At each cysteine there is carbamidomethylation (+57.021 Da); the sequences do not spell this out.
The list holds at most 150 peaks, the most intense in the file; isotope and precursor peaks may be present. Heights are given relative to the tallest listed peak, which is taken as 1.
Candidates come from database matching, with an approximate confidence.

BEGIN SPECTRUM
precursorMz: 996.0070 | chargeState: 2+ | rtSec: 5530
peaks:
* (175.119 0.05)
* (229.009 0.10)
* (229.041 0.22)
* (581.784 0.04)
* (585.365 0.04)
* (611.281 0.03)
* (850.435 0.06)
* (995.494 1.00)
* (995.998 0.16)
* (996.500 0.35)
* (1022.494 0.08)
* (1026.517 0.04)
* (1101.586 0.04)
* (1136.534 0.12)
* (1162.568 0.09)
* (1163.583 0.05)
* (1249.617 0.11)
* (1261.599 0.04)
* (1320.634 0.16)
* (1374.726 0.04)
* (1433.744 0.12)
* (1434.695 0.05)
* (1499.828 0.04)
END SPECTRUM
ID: LSEEVLALNGDQTEGIFR
Confidence: probable, 90%
Modified residues: none
Formula: C86H139N23O31
Precursor error: -0.6 ppm
Cleavages seen: 7 of 17
From protein: Rho GTPase-activating protein 39 (ARHGAP39, Q9C0H5)
Location: 915-932
Order not fixed by the main ion series: L1-V5, G10-D11, Q12-F17
Fragment assignments:
m/z 175.119: y1
m/z 850.435: y7
m/z 1022.494: y9
m/z 1136.534: y10
m/z 1249.617: y11
m/z 1320.634: y12
m/z 1433.744: y13

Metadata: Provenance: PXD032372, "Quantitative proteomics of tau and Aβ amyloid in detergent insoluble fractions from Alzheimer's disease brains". Organism of origin: Homo sapiens. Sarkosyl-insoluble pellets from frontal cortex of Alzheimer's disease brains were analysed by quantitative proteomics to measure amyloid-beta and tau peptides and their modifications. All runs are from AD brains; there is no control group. The sample: material: frontal cortex; clinical group: Alzheimer's disease. Protein digestion was performed with trypsin. Peptides were fragmented with HCD and the spectra were recorded on Orbitrap Eclipse.